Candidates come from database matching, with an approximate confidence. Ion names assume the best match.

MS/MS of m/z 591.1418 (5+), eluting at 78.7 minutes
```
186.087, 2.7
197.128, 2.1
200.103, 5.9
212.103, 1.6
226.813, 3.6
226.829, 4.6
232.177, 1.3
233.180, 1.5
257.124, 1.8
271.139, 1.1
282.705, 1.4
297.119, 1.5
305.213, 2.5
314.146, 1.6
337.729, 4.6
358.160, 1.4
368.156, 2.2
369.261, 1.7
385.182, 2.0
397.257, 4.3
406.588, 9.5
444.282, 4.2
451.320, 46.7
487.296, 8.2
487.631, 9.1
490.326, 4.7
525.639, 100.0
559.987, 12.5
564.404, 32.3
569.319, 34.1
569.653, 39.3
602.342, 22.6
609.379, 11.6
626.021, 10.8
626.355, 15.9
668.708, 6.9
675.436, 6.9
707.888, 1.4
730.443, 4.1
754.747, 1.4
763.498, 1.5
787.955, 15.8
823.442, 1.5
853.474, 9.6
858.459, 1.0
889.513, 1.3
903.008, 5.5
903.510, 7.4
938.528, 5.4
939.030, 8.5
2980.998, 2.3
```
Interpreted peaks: b8+++ 525.639, y1 451.320, b9+++ iso1 569.653, b9+++ 569.319, y2 564.404, b10+++ 602.342, b11+++ iso1 626.355, b8++ 787.955, b5++ 609.379, b11+++ 626.021, b9++ 853.474, b5+++ 406.588, b7+++ iso1 487.631, b11++ iso1 939.030, b7+++ 487.296, b10++ iso1 903.510, y3-NH3 675.436, b12+++ 668.708, int(AQ) 200.103, b10++ 903.008, b11++ 938.528, b3++ 490.326, b6+++ 444.282, b7++ 730.443, int(AN) 186.087, intact tag 305.213, int(ETH) 368.156, int(AQAN) 385.182, int(ANA) 257.124, b1++ 369.261, int(QAN) 314.146, y4 763.498, int(LED) 358.160, y2++ 282.705, int(AQA) 271.139
Peptide matches:
1. (+304.21)-K(+304.21)IETHLEDMVAQANAQLK(+304.21) [0.99]
PTMs: a TMTpro tag on the N-terminus, a TMTpro tag on K1 and a TMTpro tag on K18
Chemical formula: C111[13C]21H222N28[15N]6O38S
Calculated monoisotopic mass: 2950.6732 Da
Mass error: -0.2 ppm
Explained intensity: 91%
Bonds covered: 13 of 17
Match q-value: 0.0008
Observed mass: 2950.673 Da
Stretches of unproven order: I2-E3, T4-H5, A13-N14, A15-Q16

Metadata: The proteins had been digested by trypsin. The instrument used was Orbitrap Fusion Lumos.